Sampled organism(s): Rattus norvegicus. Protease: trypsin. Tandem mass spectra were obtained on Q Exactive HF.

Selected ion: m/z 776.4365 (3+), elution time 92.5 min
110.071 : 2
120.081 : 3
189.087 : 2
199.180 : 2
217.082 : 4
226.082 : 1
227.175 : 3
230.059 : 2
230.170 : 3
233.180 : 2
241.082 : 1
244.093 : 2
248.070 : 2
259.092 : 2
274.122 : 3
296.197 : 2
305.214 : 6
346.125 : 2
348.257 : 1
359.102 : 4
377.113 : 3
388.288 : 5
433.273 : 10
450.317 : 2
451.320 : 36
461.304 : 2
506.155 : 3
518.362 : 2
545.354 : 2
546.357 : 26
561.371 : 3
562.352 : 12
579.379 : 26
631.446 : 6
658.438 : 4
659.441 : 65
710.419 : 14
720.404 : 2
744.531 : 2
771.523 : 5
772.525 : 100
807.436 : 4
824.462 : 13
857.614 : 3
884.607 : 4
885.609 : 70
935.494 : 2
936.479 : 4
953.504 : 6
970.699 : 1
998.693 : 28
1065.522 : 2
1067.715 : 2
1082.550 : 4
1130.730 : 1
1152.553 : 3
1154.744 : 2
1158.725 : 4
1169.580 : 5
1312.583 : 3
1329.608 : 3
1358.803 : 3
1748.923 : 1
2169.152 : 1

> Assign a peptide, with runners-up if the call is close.
(+304.21)-QLILLLC(+57.02)SEENMQK(+304.21)
Estimated confidence: 99%

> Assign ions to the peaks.
y1 at 451.320 | y2 at 579.379 | y3 at 710.419 | y4 at 824.462 | y5 at 953.504 | y6 at 1082.550 | y7 at 1169.580 | y8 at 1329.608 | b1 at 433.273 | b2 at 546.357 | b3 at 659.441 | b4 at 772.525 | b5 at 885.609 | b6 at 998.693 | b7 at 1158.725 | b12 at 1748.923 | y2-H2O at 561.371 | y2-NH3 at 562.352 | y4-NH3 at 807.436 | y5-H2O at 935.494 | y5-NH3 at 936.479 | y6-NH3 at 1065.522 | y7-NH3 at 1152.553 | y8-NH3 at 1312.583 | a2 at 518.362 | a3 at 631.446 | a4 at 744.531 | a5 at 857.614 | a6 at 970.699 | a7 at 1130.730 | int(SE-CO) at 189.087 | int(LI-CO) at 199.180 | int(SE) at 217.082 | int(EN-H2O) at 226.082 | int(LI) at 227.175 | int(C(+57.02)S-H2O) at 230.059 | int(EE-H2O) at 241.082 | int(EN) at 244.093 | int(C(+57.02)S) at 248.070 | int(EE) at 259.092 | int(LC(+57.02)) at 274.122 | int(SEE) at 346.125 | int(C(+57.02)SE-H2O) at 359.102 | int(C(+57.02)SE) at 377.113 | int(C(+57.02)SEE) at 506.155 | cleaved tag at 305.214

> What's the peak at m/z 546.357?
m/z 546.357, ion b2, the first 2 residues (QL), charge 1+.

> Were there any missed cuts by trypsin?
No site was missed.

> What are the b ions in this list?
b1, b2, b3, b4, b5, b6, b7 and b12.

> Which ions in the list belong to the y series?
y1, y2, y3, y4, y5, y6, y7 and y8.